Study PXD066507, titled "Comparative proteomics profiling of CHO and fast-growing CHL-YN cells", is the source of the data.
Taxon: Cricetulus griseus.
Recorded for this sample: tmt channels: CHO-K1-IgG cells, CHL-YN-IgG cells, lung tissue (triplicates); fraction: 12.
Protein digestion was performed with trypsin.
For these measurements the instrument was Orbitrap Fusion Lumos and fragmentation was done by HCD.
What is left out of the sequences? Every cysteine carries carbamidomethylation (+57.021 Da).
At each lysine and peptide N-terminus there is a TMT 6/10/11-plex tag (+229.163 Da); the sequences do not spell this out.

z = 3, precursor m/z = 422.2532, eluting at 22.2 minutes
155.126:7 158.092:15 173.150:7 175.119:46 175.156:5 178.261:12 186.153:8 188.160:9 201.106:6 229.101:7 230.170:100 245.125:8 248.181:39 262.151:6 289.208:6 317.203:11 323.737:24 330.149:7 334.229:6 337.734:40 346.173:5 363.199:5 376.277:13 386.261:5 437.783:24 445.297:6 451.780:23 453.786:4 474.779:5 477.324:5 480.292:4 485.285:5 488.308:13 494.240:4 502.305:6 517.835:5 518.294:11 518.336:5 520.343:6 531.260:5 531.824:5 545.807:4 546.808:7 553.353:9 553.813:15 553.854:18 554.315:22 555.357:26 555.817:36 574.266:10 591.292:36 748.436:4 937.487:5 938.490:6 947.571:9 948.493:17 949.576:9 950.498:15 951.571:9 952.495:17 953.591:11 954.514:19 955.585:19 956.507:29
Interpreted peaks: 175.119: y1, 262.151: y2, 363.199: y3, 494.240: y4, 591.292: y5, 474.779: y6^2+, 317.203: b1, 337.734: b2^2+, 386.261: b3^2+, 451.780: b4^2+, 502.305: b5^2+, 158.092: y1-17, 245.125: y2-17, 346.173: y3-17, 574.266: y5-17, 289.208: a1, 330.149: int PMT, 230.170: intact tag
Proposed peptide: SKPMTSR
Confidence: high, 99%
Other possibilities: nothing close
Monoisotopic mass: 1263.7375 Da
Error: +0.2 ppm
Share of listed intensity explained: 38%
Taxon: Cricetulus griseus
Residues the ladder does not order: none